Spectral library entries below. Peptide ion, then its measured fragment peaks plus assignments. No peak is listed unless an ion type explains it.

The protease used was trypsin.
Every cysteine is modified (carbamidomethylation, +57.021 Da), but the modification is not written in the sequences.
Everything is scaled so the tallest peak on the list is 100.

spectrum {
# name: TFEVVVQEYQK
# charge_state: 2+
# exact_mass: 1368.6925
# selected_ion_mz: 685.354
101.071 : 10 imm Q
102.055 : 2 imm E
120.081 : 17 imm F
129.102 : 2 y1-H2O
130.086 : 4 y1-NH3
136.076 : 4 imm Y
147.113 : 6 y1
171.148 : 4 int. VV-CO
199.144 : 3 int. VV
201.123 : 7 int. EV-CO
221.128 : 100 a2
228.134 : 4 int. VQ
229.118 : 5 int. EV
231.113 : 1 b2-H2O
249.123 : 40 b2
257.160 : 4 y2-H2O
258.108 : 4 int. QE
258.144 : 5 y2-NH3
275.171 : 5 y2
277.118 : 7 int. FE
292.128 : 4 int. YQ
327.202 : 1 int. VVQ
328.187 : 2 int. EVV
357.175 : 5 int. VQE
376.186 : 2 int. FEV
378.165 : 27 b3
403.158 : 1 int. QEY-H2O
421.171 : 2 int. QEY
438.234 : 9 y3
449.239 : 2 a4
456.243 : 4 int. VVQE
459.225 : 2 b4-H2O
477.234 : 12 b4
520.238 : 1 int. VQEY
558.287 : 1 b5-H2O
567.279 : 9 y4
576.299 : 2 b5
677.323 : 2 y5-H2O
678.312 : 9 y5-NH3
695.338 : 12 y5
794.404 : 23 y6
893.472 : 21 y7
992.537 : 13 y8
1103.575 : 2 y9-H2O
1121.582 : 12 y9
}
Conf.: 0.99

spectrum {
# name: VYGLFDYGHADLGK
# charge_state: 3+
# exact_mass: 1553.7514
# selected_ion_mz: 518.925
110.071 : 9 imm H
120.081 : 52 imm F
129.102 : 14 y1-H2O
130.086 : 9 y1-NH3
136.076 : 100 imm Y
143.118 : 29 int. GL-CO
147.113 : 15 y1
171.113 : 15 int. GL
186.123 : 2 y2-H2O
204.134 : 13 y2
221.092 : 9 int. YG
235.107 : 2 int. FD-CO
235.144 : 42 a2
263.102 : 7 int. FD
263.139 : 7 b2
317.218 : 14 y3
320.160 : 5 b3
324.130 : 3 int. HAD
334.176 : 6 int. YGL
381.151 : 3 int. GHAD
432.244 : 6 y4
503.282 : 10 y5
640.339 : 7 y6
697.361 : 14 y7
860.424 : 14 y8
975.456 : 14 y9
1122.521 : 10 y10
}
Conf.: 0.99

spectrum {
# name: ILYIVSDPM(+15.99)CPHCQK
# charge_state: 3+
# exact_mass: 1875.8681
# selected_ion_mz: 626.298
129.102 : 24 y1-H2O
130.086 : 13 y1-NH3
136.076 : 75 imm Y
147.113 : 22 y1
185.165 : 19 int. IV-CO
187.107 : 3 int. VS
199.181 : 100 a2
213.160 : 10 int. IV
227.176 : 72 b2
235.118 : 2 int. PH
245.096 : 14 int. PM(+15.99)
249.160 : 99 int. LY-CO
258.145 : 3 y2-NH3
275.171 : 4 y2
277.155 : 69 int. LY
284.124 : 9 int. VSD-H2O
302.134 : 3 int. VSD
376.223 : 11 int. YIV
390.239 : 31 b3
405.124 : 4 int. PM(+15.99)C
418.175 : 3 y3-NH3
435.202 : 18 y3
537.221 : 9 y8^2
572.261 : 10 y4
639.240 : 3 int. PM(+15.99)CPH
669.313 : 40 y5
812.319 : 3 y6-NH3
829.340 : 15 y6
912.386 : 3 y7-CH4SO
976.382 : 3 y7
1009.437 : 31 y8-CH4SO
1073.434 : 37 y8
1211.497 : 9 y10-CH4SO
1310.557 : 3 y11-CH4SO
}
Conf.: 0.99

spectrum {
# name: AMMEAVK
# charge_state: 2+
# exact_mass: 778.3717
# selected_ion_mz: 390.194
72.081 : 6 imm V
84.081 : 12 imm K-NH3
104.053 : 30 imm M
129.102 : 25 y1-H2O
130.086 : 13 y1-NH3
147.113 : 38 y1
175.090 : 100 a2
203.085 : 18 b2
228.172 : 2 y2-H2O
246.181 : 19 y2
300.155 : 3 int. EAV
317.218 : 26 y3
332.127 : 57 int. MEA
334.123 : 2 b3
392.132 : 2 int. MME
428.250 : 8 y4-H2O
431.194 : 9 int. MEAV
446.261 : 16 y4
463.165 : 3 b4
577.301 : 58 y5
708.339 : 6 y6
}
Conf.: 0.99

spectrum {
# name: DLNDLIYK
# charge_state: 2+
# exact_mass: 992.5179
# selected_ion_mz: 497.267
84.081 : 13 imm K-NH3
86.096 : 74 imm L/I
87.055 : 5 imm N
88.039 : 14 a1
129.102 : 9 y1-H2O
130.086 : 8 y1-NH3
136.076 : 6 imm Y
147.113 : 12 y1
201.123 : 100 a2
229.118 : 9 b2
230.078 : 5 int. ND
292.164 : 2 y2-H2O
310.176 : 24 y2
315.165 : 1 a3
343.161 : 22 b3
423.258 : 3 y3
456.246 : 3 int. LNDL
536.343 : 3 y4
651.370 : 3 y5
765.413 : 15 y6
}
Conf.: 0.99